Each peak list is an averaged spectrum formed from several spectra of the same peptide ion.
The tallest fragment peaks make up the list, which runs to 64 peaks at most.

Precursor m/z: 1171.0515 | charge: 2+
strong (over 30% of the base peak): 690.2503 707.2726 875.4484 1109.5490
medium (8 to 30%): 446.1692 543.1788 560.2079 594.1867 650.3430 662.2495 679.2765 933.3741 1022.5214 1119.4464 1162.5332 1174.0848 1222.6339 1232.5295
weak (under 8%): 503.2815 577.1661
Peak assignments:
m/z 503.2815: y4
m/z 650.3430: y5
m/z 875.4484: y7
m/z 1022.5214: y8
m/z 1109.5490: y9
m/z 1222.6339: y10
m/z 446.1692: b4
m/z 560.2079: b5
m/z 707.2726: b6
m/z 933.3741: b8
m/z 1119.4464: b9
m/z 1232.5295: b10
m/z 543.1788: b5-NH3
m/z 690.2503: b6-NH3
m/z 679.2765: a6
m/z 1162.5332: prec-NH3^2
Best hit: LC(cam)GDNFPEWISFPQFEQVK
Confidence: 0.99
Molecular formula: C109H153N25O31S | Calculated mass: 2340.0885 Da | Share of listed intensity explained: 90% | Residues whose order the peaks leave open: L1-D4, P7-E8, P13-Q14, E16-K19

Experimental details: In terms of species, the sample is from Zea mays. Fragmentation used: CID.